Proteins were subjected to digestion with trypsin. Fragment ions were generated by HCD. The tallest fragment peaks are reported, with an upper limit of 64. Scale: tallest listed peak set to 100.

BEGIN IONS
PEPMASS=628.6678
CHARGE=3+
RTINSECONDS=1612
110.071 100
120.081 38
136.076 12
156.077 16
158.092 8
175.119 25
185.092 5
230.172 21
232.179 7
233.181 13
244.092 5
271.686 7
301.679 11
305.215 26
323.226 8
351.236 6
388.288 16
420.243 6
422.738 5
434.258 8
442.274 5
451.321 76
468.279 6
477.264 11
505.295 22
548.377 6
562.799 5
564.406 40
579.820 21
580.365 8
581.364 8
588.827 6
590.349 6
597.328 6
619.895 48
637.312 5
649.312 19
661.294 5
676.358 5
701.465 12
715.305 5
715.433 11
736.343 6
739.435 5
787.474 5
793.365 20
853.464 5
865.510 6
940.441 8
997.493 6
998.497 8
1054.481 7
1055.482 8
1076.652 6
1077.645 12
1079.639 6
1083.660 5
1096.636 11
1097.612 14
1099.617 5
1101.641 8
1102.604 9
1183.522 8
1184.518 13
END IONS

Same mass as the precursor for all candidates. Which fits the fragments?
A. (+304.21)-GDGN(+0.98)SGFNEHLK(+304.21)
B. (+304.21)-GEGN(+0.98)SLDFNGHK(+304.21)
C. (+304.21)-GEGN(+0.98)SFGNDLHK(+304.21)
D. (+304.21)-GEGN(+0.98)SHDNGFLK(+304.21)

Best fit: A

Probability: 0.90
Identified fragments: 110.071 H immonium, 451.321 y1+, 564.406 y2+, 120.081 F immonium, 305.215 cleaved tag, 793.365 b6+, 649.312 b4+, 701.465 y3+, 477.264 b2+, 1183.522 b9+, 940.441 b7+, 1055.482 b8+ iso1, 1054.481 b8+, 736.343 b5+, 351.236 y3++, 244.092 internal NE